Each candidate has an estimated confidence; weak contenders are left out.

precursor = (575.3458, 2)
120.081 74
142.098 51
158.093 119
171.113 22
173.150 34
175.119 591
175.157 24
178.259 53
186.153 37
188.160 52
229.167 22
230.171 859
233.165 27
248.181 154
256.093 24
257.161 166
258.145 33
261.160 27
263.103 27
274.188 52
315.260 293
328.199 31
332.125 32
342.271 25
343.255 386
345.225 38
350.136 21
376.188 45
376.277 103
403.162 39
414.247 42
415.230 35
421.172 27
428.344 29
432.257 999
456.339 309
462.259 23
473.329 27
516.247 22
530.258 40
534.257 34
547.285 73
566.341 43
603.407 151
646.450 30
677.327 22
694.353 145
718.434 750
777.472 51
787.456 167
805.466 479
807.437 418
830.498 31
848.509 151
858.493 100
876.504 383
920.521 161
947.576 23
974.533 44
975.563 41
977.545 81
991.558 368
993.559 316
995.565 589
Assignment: [+229.1629]-ILFDSAVR (confidence 99%)
Bond coverage: 7 of 7; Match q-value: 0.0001; From protein: Asparagine synthetase [glutamine-hydrolyzing] (ASNS, P19891); Position in protein: 237-244; Precursor neutral mass: 1148.677 Da; Order not fixed by the main ion series: none
Explained peaks: imm F at 120.081; y1-NH3 at 158.093; internal AV at 171.113; y1 at 175.119; intact tag at 230.171; internal LF-CO at 233.165; y2-NH3 at 257.161; internal SAV at 258.145; internal LF at 261.160; internal FD at 263.103; y2 at 274.188; a1 at 315.260; y3-NH3 at 328.199; internal FDS-H2O at 332.125; b1 at 343.255; y3 at 345.225; internal FDS at 350.136; internal LFD at 376.188; y4-H2O at 414.247; y4-NH3 at 415.230; internal FDSA at 421.172; a2 at 428.344; y4 at 432.257; b2 at 456.339; y5-NH3 at 530.258; y5 at 547.285; prec-H2O^2 at 566.341; b3 at 603.407; y6-NH3 at 677.327; y6 at 694.353; b4 at 718.434; a5 at 777.472; b5-H2O at 787.456; b5 at 805.466; y7 at 807.437; a6 at 848.509; b6-H2O at 858.493; b6 at 876.504; a7 at 947.576; b7 at 975.563

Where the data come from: Sample organism: Cricetulus griseus. The sample: tmt channels: CHO-K1-IgG cells, CHL-YN-IgG cells, lung tissue (triplicates); fraction: 24. The protease here was trypsin. Instrument and fragmentation method: Orbitrap Fusion Lumos, HCD.